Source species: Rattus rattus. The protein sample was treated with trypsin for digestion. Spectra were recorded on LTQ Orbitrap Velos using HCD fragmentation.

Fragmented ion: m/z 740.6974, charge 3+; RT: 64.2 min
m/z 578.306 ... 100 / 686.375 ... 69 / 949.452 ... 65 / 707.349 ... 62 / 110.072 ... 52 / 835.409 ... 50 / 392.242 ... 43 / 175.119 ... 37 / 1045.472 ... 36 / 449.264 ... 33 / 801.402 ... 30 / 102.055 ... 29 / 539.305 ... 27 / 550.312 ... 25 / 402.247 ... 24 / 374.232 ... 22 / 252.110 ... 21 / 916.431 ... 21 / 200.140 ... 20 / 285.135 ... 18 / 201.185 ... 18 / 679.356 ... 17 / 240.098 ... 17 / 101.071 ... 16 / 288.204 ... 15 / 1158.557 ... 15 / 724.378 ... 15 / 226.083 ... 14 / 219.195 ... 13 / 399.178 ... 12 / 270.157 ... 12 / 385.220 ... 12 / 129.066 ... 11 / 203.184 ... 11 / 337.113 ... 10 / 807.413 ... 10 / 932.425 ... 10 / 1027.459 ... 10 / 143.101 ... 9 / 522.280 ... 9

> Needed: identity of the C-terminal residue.
R (arginine).

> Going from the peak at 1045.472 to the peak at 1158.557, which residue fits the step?
Delta = 113.085; match: leucine or isoleucine (L/I) (residue mass 113.084).

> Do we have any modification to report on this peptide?
Yes, specifically an iTRAQ 8-plex tag on the N-terminus.

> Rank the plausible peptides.
1. [iTRAQ8plex]-SGEEQNLIEDDFHNLR | high, 99%

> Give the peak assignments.
y1 (175.119); y2 (288.204); y3 (402.247); y4 (539.305); y4++ (270.157); y5 (686.375); y6 (801.402); y7 (916.431); y8 (1045.472); y9 (1158.557); b1 (392.242); b2 (449.264); b3 (578.306); b4 (707.349); b5 (835.409); b6 (949.452); y3-NH3 (385.220); y4-NH3 (522.280); y8-H2O (1027.459); b6-NH3 (932.425); a3 (550.312); a4 (679.356); a5 (807.413); internal-HN (252.110); internal-FH (285.135); internal-FHN (399.178); immonium Q (101.071); immonium E (102.055); immonium H (110.072)

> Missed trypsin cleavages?
The peptide contains none.

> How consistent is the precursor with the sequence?
The expected m/z is 740.6993, making the error -2.6 ppm.

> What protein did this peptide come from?
Mucin-13 (Muc13, P97881, Rattus norvegicus), residues 490 to 505.